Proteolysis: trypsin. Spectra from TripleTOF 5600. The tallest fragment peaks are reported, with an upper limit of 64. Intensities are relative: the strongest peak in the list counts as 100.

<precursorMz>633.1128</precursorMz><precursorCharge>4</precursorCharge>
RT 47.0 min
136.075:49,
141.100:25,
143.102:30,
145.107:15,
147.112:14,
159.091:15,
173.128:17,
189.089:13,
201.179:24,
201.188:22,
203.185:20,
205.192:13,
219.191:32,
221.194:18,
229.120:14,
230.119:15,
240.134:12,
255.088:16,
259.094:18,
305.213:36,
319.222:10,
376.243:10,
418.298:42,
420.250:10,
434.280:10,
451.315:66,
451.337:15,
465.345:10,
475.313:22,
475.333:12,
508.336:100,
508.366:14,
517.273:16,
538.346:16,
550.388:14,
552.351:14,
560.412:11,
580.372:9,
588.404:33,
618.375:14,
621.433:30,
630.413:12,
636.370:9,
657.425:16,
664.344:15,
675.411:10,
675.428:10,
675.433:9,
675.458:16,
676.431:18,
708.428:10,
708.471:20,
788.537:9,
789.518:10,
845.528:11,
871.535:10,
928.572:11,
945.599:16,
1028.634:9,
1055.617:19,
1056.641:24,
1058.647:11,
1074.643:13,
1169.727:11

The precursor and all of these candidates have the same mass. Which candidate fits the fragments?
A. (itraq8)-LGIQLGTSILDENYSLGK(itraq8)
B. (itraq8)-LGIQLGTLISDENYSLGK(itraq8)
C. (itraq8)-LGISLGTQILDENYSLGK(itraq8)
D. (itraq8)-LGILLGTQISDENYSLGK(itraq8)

C.

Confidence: confident, 99%
Matched peaks: immonium Y = 136.075, intact tag = 305.213, b1 = 418.298, y1 = 451.315, b2 = 475.313, y2 = 508.336, a3 = 560.412, b3 = 588.404, y3 = 621.433, b4-H2O = 657.425, b4 = 675.433, b6 = 845.528, y5 = 871.535, b7-H2O = 928.572, b8-H2O = 1056.641, b8 = 1074.643, b9-H2O = 1169.727